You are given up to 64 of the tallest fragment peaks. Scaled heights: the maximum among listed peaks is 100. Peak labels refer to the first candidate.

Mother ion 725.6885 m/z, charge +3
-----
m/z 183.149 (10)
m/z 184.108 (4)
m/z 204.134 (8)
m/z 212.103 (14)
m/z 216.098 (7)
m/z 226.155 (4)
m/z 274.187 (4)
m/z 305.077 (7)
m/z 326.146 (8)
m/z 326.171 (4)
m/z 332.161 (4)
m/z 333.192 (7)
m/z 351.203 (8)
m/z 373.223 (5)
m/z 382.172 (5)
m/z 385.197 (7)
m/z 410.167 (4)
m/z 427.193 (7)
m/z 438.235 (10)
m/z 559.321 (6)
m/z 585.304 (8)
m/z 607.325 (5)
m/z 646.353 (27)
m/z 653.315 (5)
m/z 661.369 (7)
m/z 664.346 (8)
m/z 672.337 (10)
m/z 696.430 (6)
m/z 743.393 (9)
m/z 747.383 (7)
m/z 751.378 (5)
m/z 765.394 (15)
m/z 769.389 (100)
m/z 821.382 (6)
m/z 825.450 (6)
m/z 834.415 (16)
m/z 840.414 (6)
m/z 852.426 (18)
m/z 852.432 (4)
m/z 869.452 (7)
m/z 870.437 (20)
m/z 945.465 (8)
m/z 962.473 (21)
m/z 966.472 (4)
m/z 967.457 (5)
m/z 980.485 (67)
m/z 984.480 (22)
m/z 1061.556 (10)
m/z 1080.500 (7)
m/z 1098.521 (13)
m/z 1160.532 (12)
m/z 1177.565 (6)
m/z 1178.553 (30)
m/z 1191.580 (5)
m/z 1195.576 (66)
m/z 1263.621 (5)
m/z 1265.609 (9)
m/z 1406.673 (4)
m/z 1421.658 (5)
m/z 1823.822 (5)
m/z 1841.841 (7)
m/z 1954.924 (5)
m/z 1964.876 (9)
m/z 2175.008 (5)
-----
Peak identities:
y2 +GK	204.134
y3 +F	351.203
y4 +S	438.235
y5 +F	585.304
y6 +S	672.337
y7 +P	769.389
y7^2	385.197
y8 +T	870.437
y9 +N	984.480
y10 +N	1098.521
y11 +P	1195.576
b2 +KP	226.155
b3 +F	373.223
b5 +SF	607.325
b6 +G	664.346
b7 +T	765.394
b8 +S	852.426
b9 +Q	980.485
b11 +PN	1191.580
b12^2 +N	653.315
b13 +T	1406.673
y3-18	333.192
y7-18	751.378
y9-18	966.472
y9-17	967.457
y11-18	1177.565
y11-17	1178.553
b7-18	747.383
b8-18	834.415
b9-18	962.473
int. PN-28	184.108
int. PN	212.103
int. SQ	216.098
int. PNN	326.146
int. PFS	332.161
int. SQPN	427.193
Suggested sequence: KPFSFGTSQPNNTPSFSFGK
Match confidence: 99%
Modifications: none | Chemical formula: C100H143N25O30 | Theoretical neutral mass: 2174.0433 Da | Error: +0.2 ppm | Share of listed intensity explained: 73% | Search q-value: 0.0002 | Species: Saccharomyces cerevisiae | Observed mass: 2174.044 Da

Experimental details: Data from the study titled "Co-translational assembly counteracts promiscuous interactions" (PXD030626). This sample is of Saccharomyces cerevisiae origin. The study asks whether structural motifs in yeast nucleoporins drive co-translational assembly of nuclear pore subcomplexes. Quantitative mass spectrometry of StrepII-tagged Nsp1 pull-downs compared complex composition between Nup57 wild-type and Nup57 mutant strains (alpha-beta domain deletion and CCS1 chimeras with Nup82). Sample conditions: material: affinity pull-down eluate. Proteolysis was carried out with trypsin. Acquired on Orbitrap Fusion Lumos. Multiply charged fragments may be listed at their singly charged m/z, since the data were charge-deconvoluted.